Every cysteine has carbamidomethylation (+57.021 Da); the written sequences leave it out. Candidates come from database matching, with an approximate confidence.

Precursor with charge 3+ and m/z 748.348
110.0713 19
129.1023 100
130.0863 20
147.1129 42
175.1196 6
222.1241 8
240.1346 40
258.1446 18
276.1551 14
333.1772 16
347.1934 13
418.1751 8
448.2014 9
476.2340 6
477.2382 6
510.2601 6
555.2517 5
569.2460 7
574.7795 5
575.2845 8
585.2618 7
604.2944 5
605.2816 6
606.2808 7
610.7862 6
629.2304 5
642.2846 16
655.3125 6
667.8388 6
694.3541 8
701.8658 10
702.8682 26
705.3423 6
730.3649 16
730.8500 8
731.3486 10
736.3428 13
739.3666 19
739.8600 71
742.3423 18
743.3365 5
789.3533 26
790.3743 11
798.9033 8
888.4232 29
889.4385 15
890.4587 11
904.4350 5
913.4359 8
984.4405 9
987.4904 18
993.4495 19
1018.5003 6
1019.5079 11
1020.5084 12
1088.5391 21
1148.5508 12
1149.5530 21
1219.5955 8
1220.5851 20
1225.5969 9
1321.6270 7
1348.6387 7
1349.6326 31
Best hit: EKCNDGKWHTVVFGHDGEK, probability 99%
Calculated monoisotopic mass: 2242.0226 Da
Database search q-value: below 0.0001
Protein match: Laminin subunit alpha-3 (LAMA3, Q16787)
Protein positions: 3061-3079
Organism: Homo sapiens
Peak assignments: H immonium at 110.0713 | y1-H2O at 129.1023 | y1-NH3 at 130.0863 | y1 at 147.1129 | b2-H2O at 240.1346 | b2 at 258.1446 | y2 at 276.1551 | y3 at 333.1772 | b3 at 418.1751 | y4 at 448.2014 | b9-H2O^2 at 569.2460 | y5 at 585.2618 | y11-H2O^2 at 604.2944 | b5-H2O at 629.2304 | y6 at 642.2846 | precursor-H2O^3 at 742.3423 | y7 at 789.3533 | y14^2 at 798.9033 | y8 at 888.4232 | y16-H2O^2 at 904.4350 | y16^2 at 913.4359 | b17^2 at 984.4405 | y9 at 987.4904 | y17^2 at 993.4495 | y10 at 1088.5391 | y11 at 1225.5969

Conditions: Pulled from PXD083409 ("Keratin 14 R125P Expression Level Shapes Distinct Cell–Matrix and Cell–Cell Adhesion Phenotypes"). Sample species: Homo sapiens. Digest: trypsin. Instrument used: Q Exactive HF.